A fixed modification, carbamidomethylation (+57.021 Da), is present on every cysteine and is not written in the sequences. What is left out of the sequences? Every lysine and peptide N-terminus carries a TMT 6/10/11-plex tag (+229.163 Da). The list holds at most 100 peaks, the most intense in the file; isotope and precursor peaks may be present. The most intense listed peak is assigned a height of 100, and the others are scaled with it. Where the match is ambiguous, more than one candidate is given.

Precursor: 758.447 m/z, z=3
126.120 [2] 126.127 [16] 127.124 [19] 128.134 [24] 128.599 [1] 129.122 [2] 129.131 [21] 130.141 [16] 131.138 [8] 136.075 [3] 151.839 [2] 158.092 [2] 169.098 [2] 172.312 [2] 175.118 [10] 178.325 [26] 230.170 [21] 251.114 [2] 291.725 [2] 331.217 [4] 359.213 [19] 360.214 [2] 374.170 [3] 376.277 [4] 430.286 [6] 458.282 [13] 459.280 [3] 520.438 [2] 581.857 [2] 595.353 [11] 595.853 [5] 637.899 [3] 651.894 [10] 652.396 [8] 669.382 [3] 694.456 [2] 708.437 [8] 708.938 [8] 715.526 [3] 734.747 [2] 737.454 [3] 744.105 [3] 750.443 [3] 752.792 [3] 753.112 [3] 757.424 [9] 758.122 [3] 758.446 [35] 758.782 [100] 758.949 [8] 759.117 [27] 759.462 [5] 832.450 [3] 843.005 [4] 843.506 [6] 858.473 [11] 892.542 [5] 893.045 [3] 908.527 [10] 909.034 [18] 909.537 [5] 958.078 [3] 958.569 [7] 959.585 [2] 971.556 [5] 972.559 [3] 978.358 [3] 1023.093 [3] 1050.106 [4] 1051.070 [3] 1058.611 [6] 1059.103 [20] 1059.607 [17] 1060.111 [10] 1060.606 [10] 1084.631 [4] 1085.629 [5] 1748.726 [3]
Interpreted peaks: 175.12 [y1] | 858.47 [y8] | 971.56 [y9] | 1084.63 [y10] | 908.53 [y14 2+] | 958.08 [y15 2+] | 359.21 [b1] | 458.28 [b2] | 669.38 [b4] | 832.45 [b5] | 595.35 [b6 2+] | 651.89 [b7 2+] | 708.44 [b8 2+] | 843.01 [b11 2+] | 892.54 [b12 2+] | 1050.11 [b15 2+] | 158.09 [y1-NH3] | 374.17 [y3-NH3] | 750.44 [b9-NH3 2+] | 331.22 [a1] | 430.29 [a2] | 758.45 [prec 3+] | 169.10 [internal PA] | 136.08 [imm. Y] | 230.17 [cleaved tag] | 126.12 [tag reporter] | 126.13 [tag reporter] | 127.12 [tag reporter] | 128.13 [tag reporter] | 129.13 [tag reporter] | 130.14 [tag reporter] | 131.14 [tag reporter] | 360.21 [b1 isotope] | 595.85 [b6 2+ isotope] | 652.40 [b7 2+ isotope] | 708.94 [b8 2+ isotope] | 843.51 [b11 2+ isotope] | 893.05 [b12 2+ isotope] | 909.03 [y14 2+ isotope] | 909.54 [y14 2+ 2nd isotope] | 972.56 [y9 isotope] | 1085.63 [y10 isotope]
Match: EVPNYKLITPAVVSER
Posterior probability: 99%
Alternative assignments: none
Calculated monoisotopic mass: 2272.3197 Da; Share of listed intensity explained: 55%; Backbone bonds with an ion: 10 of 15; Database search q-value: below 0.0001; Protein match: Small ribosomal subunit protein eS25 (RPS25, P62851); Residues: 61-76; Taxon: Homo sapiens

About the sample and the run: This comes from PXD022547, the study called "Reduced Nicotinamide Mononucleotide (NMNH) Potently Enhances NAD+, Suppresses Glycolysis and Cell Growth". The sample originates from Homo sapiens. Sample conditions: material: cultured cells. Protein digestion was performed with trypsin. Note that the data were acquired on Orbitrap Fusion Lumos with HCD fragmentation.